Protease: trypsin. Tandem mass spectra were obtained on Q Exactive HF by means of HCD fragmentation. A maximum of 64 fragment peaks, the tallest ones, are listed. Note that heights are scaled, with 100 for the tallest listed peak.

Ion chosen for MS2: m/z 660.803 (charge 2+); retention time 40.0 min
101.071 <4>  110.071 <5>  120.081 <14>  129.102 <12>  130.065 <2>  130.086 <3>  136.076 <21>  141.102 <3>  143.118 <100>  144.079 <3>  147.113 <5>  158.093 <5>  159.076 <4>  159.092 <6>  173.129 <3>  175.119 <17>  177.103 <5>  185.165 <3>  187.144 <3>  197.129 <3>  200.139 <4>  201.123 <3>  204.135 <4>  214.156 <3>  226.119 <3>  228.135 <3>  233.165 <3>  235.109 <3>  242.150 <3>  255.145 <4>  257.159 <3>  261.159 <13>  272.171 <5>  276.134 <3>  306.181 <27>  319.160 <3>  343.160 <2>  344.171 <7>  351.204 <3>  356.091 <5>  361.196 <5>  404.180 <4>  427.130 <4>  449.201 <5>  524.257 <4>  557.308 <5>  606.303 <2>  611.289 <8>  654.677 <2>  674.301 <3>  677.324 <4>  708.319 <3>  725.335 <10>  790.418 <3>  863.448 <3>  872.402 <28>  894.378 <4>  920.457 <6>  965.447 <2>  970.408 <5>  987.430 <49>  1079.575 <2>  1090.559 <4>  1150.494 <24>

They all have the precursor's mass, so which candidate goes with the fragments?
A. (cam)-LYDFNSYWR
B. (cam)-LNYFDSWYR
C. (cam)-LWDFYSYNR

Answer: A, (cam)-LYDFNSYWR. Ion types: b and y; matched: 9 for A, 4 for B and 2 for C.

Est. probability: 85%
Ions assigned: 120.081: immonium F; 136.076: immonium Y; 143.118: a(1); 158.093: y(1)-NH3; 159.092: immonium W; 175.119: y(1); 306.181: a(2); 344.171: y(2)-NH3; 361.196: y(2); 449.201: b(3); 524.257: y(3); 611.289: y(4); 708.319: y(5)-NH3; 725.335: y(5); 872.402: y(6); 970.408: y(7)-NH3; 987.430: y(7); 1150.494: y(8)